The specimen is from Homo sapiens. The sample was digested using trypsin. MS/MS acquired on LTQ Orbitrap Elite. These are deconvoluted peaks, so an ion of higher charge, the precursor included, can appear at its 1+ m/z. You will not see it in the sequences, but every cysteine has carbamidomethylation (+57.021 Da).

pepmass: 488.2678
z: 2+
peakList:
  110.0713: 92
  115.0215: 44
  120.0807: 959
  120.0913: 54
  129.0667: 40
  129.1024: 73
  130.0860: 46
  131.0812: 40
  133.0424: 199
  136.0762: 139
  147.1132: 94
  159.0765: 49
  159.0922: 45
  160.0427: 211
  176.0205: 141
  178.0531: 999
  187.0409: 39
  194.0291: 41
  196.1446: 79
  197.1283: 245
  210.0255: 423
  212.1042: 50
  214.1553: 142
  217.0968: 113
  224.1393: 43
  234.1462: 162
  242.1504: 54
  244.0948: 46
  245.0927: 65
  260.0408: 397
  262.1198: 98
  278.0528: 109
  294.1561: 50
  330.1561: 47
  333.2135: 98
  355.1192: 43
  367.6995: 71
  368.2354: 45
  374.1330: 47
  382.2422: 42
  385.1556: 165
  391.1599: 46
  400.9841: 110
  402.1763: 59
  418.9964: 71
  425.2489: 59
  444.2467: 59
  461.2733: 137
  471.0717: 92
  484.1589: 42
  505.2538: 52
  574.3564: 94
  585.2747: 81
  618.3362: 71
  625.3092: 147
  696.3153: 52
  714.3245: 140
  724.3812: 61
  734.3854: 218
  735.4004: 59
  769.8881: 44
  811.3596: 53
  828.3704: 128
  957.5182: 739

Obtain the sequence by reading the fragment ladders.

The precursor has m/z 488.2678 and charge 2+, which gives a neutral mass of 974.521 Da.

y ions in order from the C-terminus, measured from water plus a proton (19.018):
y1 147.1132: +128.0954 = K
y2 234.1462: +87.0330 = S
y3 333.2135: +99.0673 = V
y4 461.2733: +128.0598 = Q
y5 574.3564: +113.0831 = L/I
y6 734.3854: +160.0290 = C(+57.02)
Last y ion to MH+: 241.14 = maybe L/I + Q; order not shown

So far the sequence reads [241.14]CLQVSK, with masses in place of the unread parts. Each L may be isoleucine.

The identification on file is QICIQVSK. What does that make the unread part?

QI accounts for the 241.14 gap (calc. 241.143).
The whole peptide comes to 974.522 Da, against 974.521 measured.

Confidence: firm
What each peak is: 147.11 [y1], 234.15 [y2], 333.21 [y3], 461.27 [y4], 574.36 [y5], 734.39 [y6], 367.70 [y6²⁺], 242.15 [b2], 129.10 [y1-H2O], 130.09 [y1-NH3], 444.25 [y4-NH3], 224.14 [b2-H2O], 385.16 [b3-NH3], 625.31 [b5-H2O], 724.38 [b6-H2O], 214.16 [a2], 133.04 [imm C(cam)]